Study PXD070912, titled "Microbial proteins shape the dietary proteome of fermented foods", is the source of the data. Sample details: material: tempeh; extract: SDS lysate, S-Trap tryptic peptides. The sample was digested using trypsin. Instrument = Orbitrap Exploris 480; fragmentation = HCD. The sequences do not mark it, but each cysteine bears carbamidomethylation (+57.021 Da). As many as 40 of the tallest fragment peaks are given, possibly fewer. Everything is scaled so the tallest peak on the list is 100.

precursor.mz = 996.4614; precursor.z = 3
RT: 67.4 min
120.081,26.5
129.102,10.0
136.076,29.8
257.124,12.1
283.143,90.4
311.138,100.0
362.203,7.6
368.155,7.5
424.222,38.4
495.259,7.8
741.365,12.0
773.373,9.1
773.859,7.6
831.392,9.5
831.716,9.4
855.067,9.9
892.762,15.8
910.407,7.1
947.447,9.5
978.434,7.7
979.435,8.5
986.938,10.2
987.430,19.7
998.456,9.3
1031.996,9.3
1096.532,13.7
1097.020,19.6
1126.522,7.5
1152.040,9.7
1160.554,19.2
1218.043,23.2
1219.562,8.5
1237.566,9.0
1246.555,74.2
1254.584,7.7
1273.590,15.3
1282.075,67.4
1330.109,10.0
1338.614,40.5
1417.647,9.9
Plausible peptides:
#1 FYLAGN(deam)QEQEFLKYQQEQGGHQSQK as its M+1 isotope: 85%
#2 another sequence or form: 15%
Modifications: deamidation on N6
Calculated mass: 2985.3893 Da
Observed mass: 2986.362 Da (M+1 peak)
Order not fixed by the main ion series: F1-Y2, Q9-L12, E17-Q18, G20-Q22, S23-K25
Assigned peaks: immonium F 120.081 | y1-H2O 129.102 | immonium Y 136.076 | int(QQ) 257.124 | a2 283.143 | b2 311.138 | y3 362.203 | b3 424.222 | b4 495.259 | y7 741.365 | y13^2+ 773.373 | y22^3+ 855.067 | y23^3+ 892.762 | y9 998.456 | y17^2+ 1031.996 | y18^2+ 1096.532 | y10 1126.522 | b19^2+ 1152.040 | y19^2+ 1160.554 | y20^2+ 1218.043 | y11-NH3 1237.566 | y21^2+ 1246.555 | y11 1254.584 | y22-NH3^2+ 1273.590 | y22^2+ 1282.075 | y23-NH3^2+ 1330.109 | y23^2+ 1338.614 | y12 1417.647